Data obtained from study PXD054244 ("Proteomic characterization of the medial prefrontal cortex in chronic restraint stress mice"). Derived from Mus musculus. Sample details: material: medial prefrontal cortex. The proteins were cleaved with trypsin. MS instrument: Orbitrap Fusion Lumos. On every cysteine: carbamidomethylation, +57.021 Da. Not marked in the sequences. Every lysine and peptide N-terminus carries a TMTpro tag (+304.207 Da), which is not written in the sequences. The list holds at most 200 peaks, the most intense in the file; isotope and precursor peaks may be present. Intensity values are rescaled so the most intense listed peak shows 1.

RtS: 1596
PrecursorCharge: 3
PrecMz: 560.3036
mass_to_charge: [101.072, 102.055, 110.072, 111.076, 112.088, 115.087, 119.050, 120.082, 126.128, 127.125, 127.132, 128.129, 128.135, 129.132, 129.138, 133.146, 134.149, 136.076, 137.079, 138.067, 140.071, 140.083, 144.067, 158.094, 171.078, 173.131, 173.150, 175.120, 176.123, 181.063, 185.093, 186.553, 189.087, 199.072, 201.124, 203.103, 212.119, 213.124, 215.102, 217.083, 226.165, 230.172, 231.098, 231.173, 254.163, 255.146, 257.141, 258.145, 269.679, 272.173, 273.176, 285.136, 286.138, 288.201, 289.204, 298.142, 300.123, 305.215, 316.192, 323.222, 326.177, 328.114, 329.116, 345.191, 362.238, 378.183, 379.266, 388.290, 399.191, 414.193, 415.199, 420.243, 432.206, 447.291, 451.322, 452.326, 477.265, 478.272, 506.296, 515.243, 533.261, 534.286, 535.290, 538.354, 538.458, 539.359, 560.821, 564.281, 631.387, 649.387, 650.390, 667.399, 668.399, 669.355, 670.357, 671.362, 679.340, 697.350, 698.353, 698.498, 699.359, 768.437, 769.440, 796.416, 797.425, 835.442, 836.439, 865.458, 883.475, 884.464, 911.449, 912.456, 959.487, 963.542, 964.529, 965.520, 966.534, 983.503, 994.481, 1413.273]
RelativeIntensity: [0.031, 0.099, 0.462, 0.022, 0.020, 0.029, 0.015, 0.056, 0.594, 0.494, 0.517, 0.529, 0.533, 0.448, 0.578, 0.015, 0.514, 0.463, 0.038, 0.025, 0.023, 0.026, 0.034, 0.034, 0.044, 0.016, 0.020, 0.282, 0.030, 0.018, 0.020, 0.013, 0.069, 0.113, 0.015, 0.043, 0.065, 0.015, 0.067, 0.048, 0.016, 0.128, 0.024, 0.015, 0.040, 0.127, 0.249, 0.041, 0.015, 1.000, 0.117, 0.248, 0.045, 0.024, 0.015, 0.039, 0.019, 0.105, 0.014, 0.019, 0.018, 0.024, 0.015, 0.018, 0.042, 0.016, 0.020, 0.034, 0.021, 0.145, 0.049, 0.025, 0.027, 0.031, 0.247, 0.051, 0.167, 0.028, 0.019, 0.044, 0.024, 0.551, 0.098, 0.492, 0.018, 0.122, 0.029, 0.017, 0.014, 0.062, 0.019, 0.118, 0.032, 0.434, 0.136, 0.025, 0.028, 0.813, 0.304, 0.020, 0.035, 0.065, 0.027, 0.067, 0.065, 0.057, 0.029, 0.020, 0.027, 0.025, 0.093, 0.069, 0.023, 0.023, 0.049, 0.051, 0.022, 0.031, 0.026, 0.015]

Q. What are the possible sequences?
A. GDGYVDTESK
Confidence: strong, 90%
Next best: none

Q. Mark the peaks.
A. 102.055 -> Imm-E, 126.128 -> reporter, 127.125 -> reporter, 127.132 -> reporter, 128.129 -> reporter, 128.135 -> reporter, 129.132 -> reporter, 129.138 -> reporter, 133.146 -> reporter, 134.149 -> reporter, 136.076 -> Imm-Y, 137.079 -> Imm-Y iso1, 189.087 -> internal DT-CO, 199.072 -> internal DT-H2O, 203.103 -> internal TE-CO, 215.102 -> internal VD, 217.083 -> internal DT, 226.165 -> y1(2+), 231.098 -> internal TE, 269.679 -> y2(2+), 305.215 -> cleaved tag, 362.238 -> b1, 451.322 -> y1, 452.326 -> y1 iso1, 477.265 -> b2, 478.272 -> b2 iso1, 506.296 -> a3, 534.286 -> b3, 535.290 -> b3 iso1, 538.354 -> y2, 539.359 -> y2 iso1, 649.387 -> y3-H2O, 650.390 -> y3-H2O iso1, 667.399 -> y3, 668.399 -> y3 iso1, 669.355 -> a4, 670.357 -> a4 iso1, 671.362 -> a4 iso2, 679.340 -> b4-H2O, 697.350 -> b4, 698.353 -> b4 iso1, 699.359 -> b4 iso2, 796.416 -> b5, 797.425 -> b5 iso1, 865.458 -> y5-H2O, 883.475 -> y5, 911.449 -> b6, 912.456 -> b6 iso1, 964.529 -> y6-H2O, 965.520 -> y6-NH3, 994.481 -> b7-H2O